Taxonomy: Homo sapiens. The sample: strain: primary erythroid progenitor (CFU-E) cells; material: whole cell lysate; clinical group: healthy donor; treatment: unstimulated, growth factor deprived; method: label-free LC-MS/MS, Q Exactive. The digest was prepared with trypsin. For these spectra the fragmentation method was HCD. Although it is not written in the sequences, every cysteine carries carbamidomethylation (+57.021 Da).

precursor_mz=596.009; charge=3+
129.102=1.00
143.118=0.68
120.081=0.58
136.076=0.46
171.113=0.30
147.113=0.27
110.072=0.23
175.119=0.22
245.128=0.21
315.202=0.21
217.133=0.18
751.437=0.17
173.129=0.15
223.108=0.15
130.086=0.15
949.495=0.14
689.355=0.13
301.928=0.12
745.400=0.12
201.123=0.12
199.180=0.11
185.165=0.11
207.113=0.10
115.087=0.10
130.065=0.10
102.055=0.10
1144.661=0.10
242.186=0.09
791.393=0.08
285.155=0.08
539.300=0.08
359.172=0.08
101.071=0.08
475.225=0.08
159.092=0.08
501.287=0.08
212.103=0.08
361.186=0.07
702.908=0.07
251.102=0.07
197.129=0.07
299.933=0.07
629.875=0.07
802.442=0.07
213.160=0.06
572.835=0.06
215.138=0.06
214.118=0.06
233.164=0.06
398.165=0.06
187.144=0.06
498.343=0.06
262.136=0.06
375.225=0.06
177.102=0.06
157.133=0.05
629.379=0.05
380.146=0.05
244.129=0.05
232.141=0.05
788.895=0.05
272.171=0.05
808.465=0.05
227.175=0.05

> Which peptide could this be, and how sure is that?
AVNPFLADVDKLKLDK
Confidence: 99%

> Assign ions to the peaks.
120.081 -> imm(F); 129.102 -> y1-H2O; 130.086 -> y1-NH3; 143.118 -> a2; 147.113 -> y1; 171.113 -> b2; 244.129 -> y2-H2O; 262.136 -> y2; 285.155 -> b3; 359.172 -> int NPF; 375.225 -> y3; 572.835 -> y10^2; 629.379 -> y11^2; 629.875 -> y11^2 M+1; 702.908 -> y12^2; 751.437 -> y13^2; 808.465 -> y14^2; 1144.661 -> y10

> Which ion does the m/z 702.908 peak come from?
What appears at m/z 702.908 is y12^2, namely the last 12 residues (FLADVDKLKLDK), charge 2+.

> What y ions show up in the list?
y1, y2, y3, y10, y11, y12, y13 and y14.